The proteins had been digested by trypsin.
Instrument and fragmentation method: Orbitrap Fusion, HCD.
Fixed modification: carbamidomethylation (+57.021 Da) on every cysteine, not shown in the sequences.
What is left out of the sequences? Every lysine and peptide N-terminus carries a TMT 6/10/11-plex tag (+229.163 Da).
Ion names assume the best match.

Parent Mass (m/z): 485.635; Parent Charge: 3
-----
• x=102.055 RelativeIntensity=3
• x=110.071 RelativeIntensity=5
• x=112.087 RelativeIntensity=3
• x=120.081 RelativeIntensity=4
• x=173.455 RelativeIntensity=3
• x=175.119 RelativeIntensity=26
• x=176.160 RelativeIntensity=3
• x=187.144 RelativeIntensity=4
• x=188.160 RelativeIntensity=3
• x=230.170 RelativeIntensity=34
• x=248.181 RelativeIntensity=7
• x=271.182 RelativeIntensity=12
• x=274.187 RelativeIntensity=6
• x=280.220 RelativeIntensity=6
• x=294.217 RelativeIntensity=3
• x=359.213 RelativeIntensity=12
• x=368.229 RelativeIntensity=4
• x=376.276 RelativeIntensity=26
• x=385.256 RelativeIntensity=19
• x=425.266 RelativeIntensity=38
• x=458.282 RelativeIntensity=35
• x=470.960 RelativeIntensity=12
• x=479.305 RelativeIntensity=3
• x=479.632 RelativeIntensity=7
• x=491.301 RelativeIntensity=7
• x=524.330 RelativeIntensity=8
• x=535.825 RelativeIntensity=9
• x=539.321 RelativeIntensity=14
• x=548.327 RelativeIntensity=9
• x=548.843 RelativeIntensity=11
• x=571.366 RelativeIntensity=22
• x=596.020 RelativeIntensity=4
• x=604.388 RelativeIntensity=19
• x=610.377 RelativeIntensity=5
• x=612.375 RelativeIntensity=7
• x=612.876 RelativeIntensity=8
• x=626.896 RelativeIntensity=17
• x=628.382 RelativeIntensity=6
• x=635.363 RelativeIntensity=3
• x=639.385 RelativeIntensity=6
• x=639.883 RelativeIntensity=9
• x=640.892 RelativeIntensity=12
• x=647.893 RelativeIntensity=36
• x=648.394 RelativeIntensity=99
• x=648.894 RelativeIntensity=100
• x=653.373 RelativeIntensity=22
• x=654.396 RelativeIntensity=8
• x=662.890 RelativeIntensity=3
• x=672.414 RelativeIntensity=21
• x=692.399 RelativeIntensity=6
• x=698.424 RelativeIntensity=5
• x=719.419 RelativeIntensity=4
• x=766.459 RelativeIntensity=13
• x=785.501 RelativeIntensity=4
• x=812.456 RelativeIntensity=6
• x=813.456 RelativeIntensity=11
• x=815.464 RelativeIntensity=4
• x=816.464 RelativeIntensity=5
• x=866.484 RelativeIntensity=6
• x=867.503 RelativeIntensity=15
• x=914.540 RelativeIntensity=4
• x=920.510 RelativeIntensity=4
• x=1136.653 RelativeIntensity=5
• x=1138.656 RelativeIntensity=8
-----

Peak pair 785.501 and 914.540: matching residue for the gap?
The residue mass of glutamate (E) is 129.043, which matches the gap of 129.039.

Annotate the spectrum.
b2 = 458.282 | tag ion = 230.170 | y1 = 175.119 | y5-NH3 = 653.373 | b3 = 571.366 | b4 = 672.414 | y3 = 385.256 | y7-NH3 = 867.503 | y6-NH3 = 766.459 | y4++ = 271.182 | b9++ = 640.892 | b1 = 359.213 | y9++ = 548.843 | b7++ = 535.825 | y4-NH3 = 524.330 | prec-H2O+++ = 479.632 | b5 = 785.501 | b6 = 914.540 | y3-NH3 = 368.229 | imm E = 102.055 | imm R-NH3 = 112.087

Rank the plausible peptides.
EVITLERPLR (prob. 99%)

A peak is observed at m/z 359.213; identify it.
The peak at m/z 359.213 is b1: the first residue (E), charge 1+.

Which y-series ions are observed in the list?
y1, y3, y4 and y9.